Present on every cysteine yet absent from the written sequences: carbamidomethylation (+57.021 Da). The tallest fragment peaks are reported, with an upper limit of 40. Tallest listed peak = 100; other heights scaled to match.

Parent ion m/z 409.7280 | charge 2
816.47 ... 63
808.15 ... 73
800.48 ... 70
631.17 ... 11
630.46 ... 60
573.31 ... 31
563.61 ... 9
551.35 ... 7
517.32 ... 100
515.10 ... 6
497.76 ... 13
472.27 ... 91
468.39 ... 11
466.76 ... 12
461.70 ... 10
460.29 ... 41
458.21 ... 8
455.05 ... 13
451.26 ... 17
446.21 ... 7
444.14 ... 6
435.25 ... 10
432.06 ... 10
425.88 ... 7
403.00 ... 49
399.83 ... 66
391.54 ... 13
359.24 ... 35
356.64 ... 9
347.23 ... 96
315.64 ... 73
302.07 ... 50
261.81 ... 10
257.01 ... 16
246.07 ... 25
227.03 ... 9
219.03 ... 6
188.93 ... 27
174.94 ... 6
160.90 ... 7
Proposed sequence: GMLGITAR, 99%
Modifications: none | Molecular formula: C34H63N11O10S | Bonds covered: 6 of 7 | Species: Desulfonema magnum | Residues whose order the peaks leave open: G1-M2
Annotation: y5 at 517.32, y3 at 347.23, b5 at 472.27, y6++ at 315.64, y6 at 630.46, b3 at 302.07, y4 at 460.29, b4 at 359.24, b6 at 573.31, b2 at 188.93, y2 at 246.07, y1 at 174.94

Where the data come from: Organism of origin: Desulfonema magnum str. Montpellier. For digestion, trypsin was used. Spectrometer: Bruker Daltonics amaZon series. MS2 resolution: low (0.5 m/z tolerance).